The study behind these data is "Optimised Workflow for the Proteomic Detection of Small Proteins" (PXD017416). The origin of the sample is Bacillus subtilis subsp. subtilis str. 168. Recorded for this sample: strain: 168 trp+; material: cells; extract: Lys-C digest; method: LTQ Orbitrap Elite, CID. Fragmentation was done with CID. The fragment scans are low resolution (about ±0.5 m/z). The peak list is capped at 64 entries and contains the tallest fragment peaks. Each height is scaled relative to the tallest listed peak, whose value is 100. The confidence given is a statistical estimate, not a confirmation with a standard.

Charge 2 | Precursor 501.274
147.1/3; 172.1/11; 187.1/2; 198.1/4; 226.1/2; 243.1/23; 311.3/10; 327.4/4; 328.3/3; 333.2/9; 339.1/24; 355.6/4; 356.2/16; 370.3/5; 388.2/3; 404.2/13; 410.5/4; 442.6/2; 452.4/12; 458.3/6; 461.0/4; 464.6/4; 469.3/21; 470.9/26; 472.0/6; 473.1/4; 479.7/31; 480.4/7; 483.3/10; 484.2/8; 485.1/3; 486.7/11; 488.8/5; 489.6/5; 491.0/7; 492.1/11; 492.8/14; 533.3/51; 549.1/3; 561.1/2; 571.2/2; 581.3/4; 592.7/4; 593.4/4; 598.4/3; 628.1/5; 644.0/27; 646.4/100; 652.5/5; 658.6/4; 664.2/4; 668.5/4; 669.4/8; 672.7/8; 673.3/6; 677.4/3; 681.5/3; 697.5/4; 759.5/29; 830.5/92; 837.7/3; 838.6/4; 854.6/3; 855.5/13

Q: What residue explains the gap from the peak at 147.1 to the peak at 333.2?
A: Peak-to-peak difference 186.1; matches tryptophan (W), residue mass 186.1.

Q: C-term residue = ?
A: It is lysine (K).

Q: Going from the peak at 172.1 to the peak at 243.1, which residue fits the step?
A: Here the gap is 71.0, a match for alanine (A) with its residue mass of 71.0.

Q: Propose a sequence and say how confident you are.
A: [Carbamyl]-QALLEAWK
Confidence: 85%
Runners-up: none

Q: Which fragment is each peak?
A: y_5 = 646.4, y_7 = 830.5, y_4 = 533.3, y_6 = 759.5, b_3-NH3 = 339.1, b_2 = 243.1, b_4 = 469.3, b_3 = 356.2, b_7 = 855.5, y_3 = 404.2, b_1 = 172.1, precursor-H2O²⁺ = 492.1, y_2 = 333.2, b_6 = 669.4, b_5-NH3 = 581.3, b_5 = 598.4, y_1 = 147.1, b_2-NH3 = 226.1

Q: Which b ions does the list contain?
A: b1, b2, b3, b4, b5, b6 and b7.

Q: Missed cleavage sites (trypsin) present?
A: Missed sites: 0.

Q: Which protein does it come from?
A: Surfactin synthase subunit 1 (srfAA, P27206), residues 2528 to 2535 (other genes whose proteins hold it: 1).